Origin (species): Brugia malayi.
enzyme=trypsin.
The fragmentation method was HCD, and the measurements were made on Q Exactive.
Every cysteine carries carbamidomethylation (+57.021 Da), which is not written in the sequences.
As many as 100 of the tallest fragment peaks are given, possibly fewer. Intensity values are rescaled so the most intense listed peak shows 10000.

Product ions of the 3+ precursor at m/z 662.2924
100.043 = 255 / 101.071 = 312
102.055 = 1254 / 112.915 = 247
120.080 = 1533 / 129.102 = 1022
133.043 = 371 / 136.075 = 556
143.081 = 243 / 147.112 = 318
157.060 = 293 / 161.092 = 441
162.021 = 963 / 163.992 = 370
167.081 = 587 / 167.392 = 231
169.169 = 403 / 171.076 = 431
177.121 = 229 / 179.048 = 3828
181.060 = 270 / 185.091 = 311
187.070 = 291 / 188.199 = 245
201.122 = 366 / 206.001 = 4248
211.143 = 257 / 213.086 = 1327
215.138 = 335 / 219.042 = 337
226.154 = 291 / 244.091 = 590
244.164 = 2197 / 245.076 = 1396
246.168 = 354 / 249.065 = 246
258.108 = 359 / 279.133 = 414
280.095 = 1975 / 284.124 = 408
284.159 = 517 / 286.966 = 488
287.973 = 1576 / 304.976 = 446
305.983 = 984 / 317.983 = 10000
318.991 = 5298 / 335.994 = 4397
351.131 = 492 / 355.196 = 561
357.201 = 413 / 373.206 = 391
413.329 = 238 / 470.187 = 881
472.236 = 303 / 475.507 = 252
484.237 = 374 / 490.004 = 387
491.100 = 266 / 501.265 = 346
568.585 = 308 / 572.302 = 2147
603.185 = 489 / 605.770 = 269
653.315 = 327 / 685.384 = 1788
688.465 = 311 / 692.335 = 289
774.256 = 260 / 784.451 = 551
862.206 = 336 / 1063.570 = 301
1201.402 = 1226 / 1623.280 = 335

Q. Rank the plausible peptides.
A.
1. NEDDEPDAADEVLAQEPK 0.99

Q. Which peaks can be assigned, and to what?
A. y1 147.112, y2 244.164, y3 373.206, y4 501.265, y5 572.302, y6 685.384, y7 784.451, b2 244.091, b5 603.185, b11 1201.402, y1-H2O 129.102, y2-H2O 226.154, y3-H2O 355.196, y4-NH3 484.237, Imm-Q 101.071, Imm-E 102.055

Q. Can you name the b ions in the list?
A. b2, b5 and b11.

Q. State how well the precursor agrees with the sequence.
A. The m/z should be 662.2921 in theory, so the error is +0.4 ppm.